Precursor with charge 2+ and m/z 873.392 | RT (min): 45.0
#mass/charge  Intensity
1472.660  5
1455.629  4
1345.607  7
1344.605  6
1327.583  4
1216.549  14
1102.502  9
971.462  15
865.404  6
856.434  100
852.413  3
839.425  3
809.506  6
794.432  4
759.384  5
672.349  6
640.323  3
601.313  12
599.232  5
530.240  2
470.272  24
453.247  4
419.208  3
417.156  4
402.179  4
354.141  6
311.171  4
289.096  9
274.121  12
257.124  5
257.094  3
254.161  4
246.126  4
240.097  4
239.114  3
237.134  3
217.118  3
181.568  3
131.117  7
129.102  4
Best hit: LC(cam)QQNMDPSAMPRPT (very strong, 99%)
PTMs: carbamidomethylation on C2; Monoisotopic mass: 1744.7695 Da; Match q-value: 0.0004; Protein's organism: Homo sapiens; Precursor neutral mass: 1744.769 Da; Peptide ends: one end was not made by the enzyme; Stretches of unproven order: L1-C2, P12-R13, P14-T15
Peaks accounted for: 217.118 y(2) | 246.126 a(2) | 254.161 internal PR | 257.124 internal QQ | 274.121 b(2) | 289.096 internal C(cam)Q | 402.179 b(3) | 417.156 internal C(cam)QQ | 453.247 y(4)-NH3 | 470.272 y(4) | 530.240 b(4) | 601.313 y(5) | 640.323 internal PSAMPR | 672.349 y(6) | 759.384 y(7) | 856.434 y(8) | 971.462 y(9) | 1102.502 y(10) | 1216.549 y(11) | 1327.583 y(12)-NH3 | 1344.605 y(12) | 1345.607 y(12) iso1 | 1455.629 y(13)-NH3 | 1472.660 y(13)

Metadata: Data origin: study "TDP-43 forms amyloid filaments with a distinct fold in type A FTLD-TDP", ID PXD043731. The sample was taken from Homo sapiens. Sarkosyl-insoluble, pronase-treated TDP-43 filaments dissolved in HFIP, reduced, alkylated, chymotrypsin-digested, STAGE-tip fractionated; nanoLC C18 (HSS T3) on Orbitrap Eclipse, DDA HCD MS2. The proteins were cleaved with chymotrypsin. The instrument in this experiment was Orbitrap Eclipse; ions were fragmented by HCD.